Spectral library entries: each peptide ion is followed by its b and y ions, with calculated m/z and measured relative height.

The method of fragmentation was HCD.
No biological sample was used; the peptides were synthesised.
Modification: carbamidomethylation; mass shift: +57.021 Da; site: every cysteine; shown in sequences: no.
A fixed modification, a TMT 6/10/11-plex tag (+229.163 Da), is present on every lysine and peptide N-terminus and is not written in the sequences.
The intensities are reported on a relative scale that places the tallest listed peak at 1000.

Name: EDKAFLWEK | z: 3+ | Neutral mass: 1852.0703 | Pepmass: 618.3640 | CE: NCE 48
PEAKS
[1162.687,30] <b6>,
[1049.603,60] <b5>,
[1022.587,70] <y6>,
[951.550,60] <y5>,
[902.535,80] <b4>,
[831.498,60] <b3>,
[804.482,130] <y4>,
[691.398,340] <y3>,
[690.426,60] <y7(2+)>,
[581.847,110] <b6(2+)>,
[525.305,330] <b5(2+)>,
[505.318,350] <y2>,
[474.240,1000] <b2>,
[451.771,260] <b4(2+)>,
[416.252,180] <b3(2+)>,
[376.276,620] <y1>,
[359.213,330] <b1>

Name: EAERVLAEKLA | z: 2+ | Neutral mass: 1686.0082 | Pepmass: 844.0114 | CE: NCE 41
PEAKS
[1127.626,1000] <b8>,
[998.583,244] <b7>,
[972.629,539] <y7>,
[927.546,218] <b6>,
[873.561,474] <y6>,
[814.462,282] <b5>,
[760.477,436] <y5>,
[742.945,436] <b9(2+)>,
[715.394,692] <b4>,
[689.440,372] <y4>,
[664.909,577] <y10(2+)>,
[564.869,372] <y8(2+)>,
[560.397,487] <y3>,
[559.292,705] <b3>,
[430.250,410] <b2>,
[359.213,961] <b1>

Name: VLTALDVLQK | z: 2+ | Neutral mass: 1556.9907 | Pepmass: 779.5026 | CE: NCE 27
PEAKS
[1229.767,492] <y9>,
[1182.729,185] <b9>,
[1116.683,369] <y8>,
[1054.671,231] <b8>,
[1015.635,154] <y7>,
[944.598,323] <y6>,
[941.587,292] <b7>,
[842.518,769] <b6>,
[831.514,354] <y5>,
[727.492,369] <b5>,
[716.487,1000] <y4>,
[617.418,323] <y3>,
[614.407,431] <b4>,
[543.370,415] <b3>,
[504.334,415] <y2>,
[442.323,754] <b2>,
[376.276,692] <y1>,
[329.239,800] <b1>